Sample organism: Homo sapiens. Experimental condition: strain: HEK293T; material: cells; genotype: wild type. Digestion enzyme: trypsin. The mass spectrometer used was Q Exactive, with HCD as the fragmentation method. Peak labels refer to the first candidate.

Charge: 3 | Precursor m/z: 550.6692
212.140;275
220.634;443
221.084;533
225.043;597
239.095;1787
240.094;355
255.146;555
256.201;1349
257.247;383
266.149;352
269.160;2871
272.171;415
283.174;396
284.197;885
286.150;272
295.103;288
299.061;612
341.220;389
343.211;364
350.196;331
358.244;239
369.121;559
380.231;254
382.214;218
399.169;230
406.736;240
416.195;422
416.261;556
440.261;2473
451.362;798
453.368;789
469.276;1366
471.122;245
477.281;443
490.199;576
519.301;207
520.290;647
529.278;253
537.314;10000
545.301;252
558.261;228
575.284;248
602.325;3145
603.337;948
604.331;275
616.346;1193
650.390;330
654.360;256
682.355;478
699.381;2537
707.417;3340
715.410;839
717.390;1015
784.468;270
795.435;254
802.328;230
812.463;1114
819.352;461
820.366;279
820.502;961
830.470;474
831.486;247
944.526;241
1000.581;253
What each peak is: 272.171 y2 | 343.211 y3 | 440.261 y4 | 220.634 y4++ | 537.314 y5 | 269.160 y5++ | 650.390 y6 | 707.417 y7 | 820.502 y8 | 284.197 b2 | 341.220 b3 | 469.276 b4 | 616.346 b5 | 717.390 b6 | 830.470 b7 | 1000.581 b9 | 255.146 y2-NH3 | 520.290 y5-NH3 | 699.381 b6-H2O | 812.463 b7-H2O | 256.201 a2 | 266.149 PPA internal
Rank 1: [Carbamidomethyl]-LLGQFTLIGIPPAPR
Est. probability: 40%